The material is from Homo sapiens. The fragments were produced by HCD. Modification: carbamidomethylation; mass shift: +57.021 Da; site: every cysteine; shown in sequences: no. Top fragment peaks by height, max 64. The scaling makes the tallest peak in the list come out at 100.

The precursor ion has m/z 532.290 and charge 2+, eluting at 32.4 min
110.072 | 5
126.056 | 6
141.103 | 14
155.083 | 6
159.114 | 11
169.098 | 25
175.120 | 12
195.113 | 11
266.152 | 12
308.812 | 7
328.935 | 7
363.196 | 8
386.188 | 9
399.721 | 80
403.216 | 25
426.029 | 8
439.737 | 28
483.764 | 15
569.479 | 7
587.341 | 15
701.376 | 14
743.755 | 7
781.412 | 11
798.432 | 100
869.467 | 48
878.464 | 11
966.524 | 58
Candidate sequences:
1. PPAPGLQPMR: 0.99
Mods: none | Calculated monoisotopic mass: 1062.5644 Da | Share of listed intensity explained: 78% | Protein's organism: Homo sapiens | Measured neutral mass: 1062.565 Da | Order not shown by the fragments: G5-Q7, P8-M9
Fragment matches: int(PA-CO) at 141.103, int(PG) at 155.083, int(PA) at 169.098, y1 at 175.120, b2 at 195.113, b3 at 266.152, y3-NH3 at 386.188, y7 2+ at 399.721, y3 at 403.216, y9 2+ at 483.764, y6 at 701.376, y7-NH3 at 781.412, y7 at 798.432, y8 at 869.467, y9 at 966.524